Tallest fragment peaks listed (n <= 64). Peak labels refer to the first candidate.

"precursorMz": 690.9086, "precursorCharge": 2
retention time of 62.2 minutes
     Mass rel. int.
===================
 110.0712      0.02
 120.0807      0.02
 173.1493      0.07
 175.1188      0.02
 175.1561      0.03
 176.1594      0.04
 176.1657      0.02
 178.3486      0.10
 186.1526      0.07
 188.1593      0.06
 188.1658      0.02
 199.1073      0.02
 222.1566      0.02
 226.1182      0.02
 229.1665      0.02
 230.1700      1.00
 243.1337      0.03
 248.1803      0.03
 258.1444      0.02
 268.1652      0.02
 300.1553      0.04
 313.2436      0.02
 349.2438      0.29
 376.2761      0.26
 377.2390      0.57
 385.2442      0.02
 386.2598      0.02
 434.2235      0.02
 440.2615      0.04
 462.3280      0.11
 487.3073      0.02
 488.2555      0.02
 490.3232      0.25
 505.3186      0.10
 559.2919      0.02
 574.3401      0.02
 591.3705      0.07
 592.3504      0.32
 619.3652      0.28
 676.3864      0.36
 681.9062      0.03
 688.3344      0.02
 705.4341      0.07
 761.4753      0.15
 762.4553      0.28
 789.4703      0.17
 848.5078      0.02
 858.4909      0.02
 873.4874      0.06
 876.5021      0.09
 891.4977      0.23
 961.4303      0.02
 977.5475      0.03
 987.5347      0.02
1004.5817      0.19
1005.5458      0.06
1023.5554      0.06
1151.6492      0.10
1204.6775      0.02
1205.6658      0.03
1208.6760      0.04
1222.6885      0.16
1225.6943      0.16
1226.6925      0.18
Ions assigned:
376.28 y1
505.32 y2
592.35 y3
705.43 y4
762.46 y5
891.50 y6
1004.58 y7
377.24 b1
490.32 b2
619.37 b3
676.39 b4
789.47 b5
876.50 b6
1005.55 b7
487.31 y2-H2O
574.34 y3-H2O
873.49 y6-H2O
858.49 b6-H2O
987.53 b7-H2O
349.24 a1
462.33 a2
591.37 a3
761.48 a5
848.51 a6
977.55 a7
681.91 prec-H2O++
243.13 int(IE)
258.14 int(GIS)
300.16 int(IEG)
120.08 imm. F
230.17 intact tag
Putative peptide: [+229.1629]-FIEGISEK[+229.1629] (confidence 0.99)
PTMs: a TMT 6/10/11-plex tag on the N-terminus and a TMT 6/10/11-plex tag on K8; Molecular formula: C58[13C]8H107N11[15N]2O18; Precursor error: -2.9 ppm; Cleavages seen: 7 of 7; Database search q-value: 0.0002; Precursor neutral mass: 1379.803 Da; Order not fixed by the main ion series: none

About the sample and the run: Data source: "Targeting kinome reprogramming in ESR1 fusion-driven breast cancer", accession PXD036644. The study covers Homo sapiens and Mus musculus. Sample conditions: material: patient-derived xenograft tumor; clinical group: ER-positive breast cancer; fraction: 05. Digested with trypsin. The instrument in this experiment was LTQ Orbitrap; ions were fragmented by HCD.